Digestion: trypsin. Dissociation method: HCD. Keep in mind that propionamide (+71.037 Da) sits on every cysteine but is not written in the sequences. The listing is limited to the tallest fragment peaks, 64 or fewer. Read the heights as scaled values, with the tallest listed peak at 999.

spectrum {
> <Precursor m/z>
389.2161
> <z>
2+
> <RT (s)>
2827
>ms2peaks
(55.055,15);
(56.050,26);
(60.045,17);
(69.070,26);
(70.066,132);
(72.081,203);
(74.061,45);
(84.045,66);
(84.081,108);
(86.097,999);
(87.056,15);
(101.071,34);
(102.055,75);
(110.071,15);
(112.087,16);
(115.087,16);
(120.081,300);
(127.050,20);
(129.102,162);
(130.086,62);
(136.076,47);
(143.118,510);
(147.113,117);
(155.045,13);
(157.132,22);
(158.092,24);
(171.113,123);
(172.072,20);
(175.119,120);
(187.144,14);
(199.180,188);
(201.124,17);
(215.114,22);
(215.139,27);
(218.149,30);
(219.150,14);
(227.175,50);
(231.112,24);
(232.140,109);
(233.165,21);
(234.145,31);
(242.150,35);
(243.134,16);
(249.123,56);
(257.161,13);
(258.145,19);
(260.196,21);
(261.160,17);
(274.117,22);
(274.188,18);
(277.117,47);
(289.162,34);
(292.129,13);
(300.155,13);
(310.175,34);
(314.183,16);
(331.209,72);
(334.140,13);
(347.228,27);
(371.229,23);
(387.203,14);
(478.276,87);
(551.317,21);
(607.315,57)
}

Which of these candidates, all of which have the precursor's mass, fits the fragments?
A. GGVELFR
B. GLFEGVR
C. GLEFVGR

It is C, GLEFVGR.

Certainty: very likely
Assignments:
Imm-V: 72.08
Imm-E-H2O: 84.05
Imm-L/I: 86.10
Imm-E: 102.06
Imm-R-NH3: 112.09
Imm-F: 120.08
a2: 143.12
y1-NH3: 158.09
b2: 171.11
y1: 175.12
y2-NH3: 215.11
internal LE-CO: 215.14
y2: 232.14
internal LE: 243.13
internal EF-CO: 249.12
internal EF: 277.12
b3: 300.16
y3-NH3: 314.18
y3: 331.21
y4: 478.28
y5: 607.32